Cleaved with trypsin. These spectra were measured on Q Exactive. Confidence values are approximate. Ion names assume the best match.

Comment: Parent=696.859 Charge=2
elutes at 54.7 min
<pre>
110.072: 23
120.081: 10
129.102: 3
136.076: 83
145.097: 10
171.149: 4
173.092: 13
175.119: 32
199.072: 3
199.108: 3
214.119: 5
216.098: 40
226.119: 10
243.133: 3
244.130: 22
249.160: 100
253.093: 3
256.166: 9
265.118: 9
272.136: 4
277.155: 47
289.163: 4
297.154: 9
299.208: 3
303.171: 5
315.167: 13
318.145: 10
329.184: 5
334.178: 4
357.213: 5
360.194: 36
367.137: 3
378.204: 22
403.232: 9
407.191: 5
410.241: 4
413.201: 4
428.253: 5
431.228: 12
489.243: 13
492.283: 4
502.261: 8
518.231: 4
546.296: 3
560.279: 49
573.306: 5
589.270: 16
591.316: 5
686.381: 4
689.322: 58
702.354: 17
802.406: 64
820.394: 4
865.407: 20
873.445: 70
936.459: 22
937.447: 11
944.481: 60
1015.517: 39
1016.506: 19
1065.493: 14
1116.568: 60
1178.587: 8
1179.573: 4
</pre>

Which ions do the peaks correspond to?
mz,ion
175.119,y1
289.163,y2
489.243,y4
560.279,y5
689.322,y6
802.406,y7
873.445,y8
944.481,y9
1015.517,y10
1116.568,y11
277.155,b2
378.204,b3
591.316,b6
272.136,y2-NH3
431.228,b4-H2O
573.306,b6-H2O
249.160,a2
145.097,int. TA-CO
173.092,int. TA
214.119,int. AAA
226.119,int. TAA-H2O
243.133,int. LE
244.130,int. TAA
256.166,int. AAL
265.118,int. YT
315.167,int. TAAA
407.191,int. YTAA
136.076,imm. Y

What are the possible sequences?
LYTAAALEAEANR - confident, 99%
Probably mixed in: TNLEAYIANNDR, charge 2, m/z 697.34; its peaks: b2 216.098, b3 329.184, y4 518.231, y5 589.270, y6 702.354, y8 936.459, y9 1065.493, y10 1178.587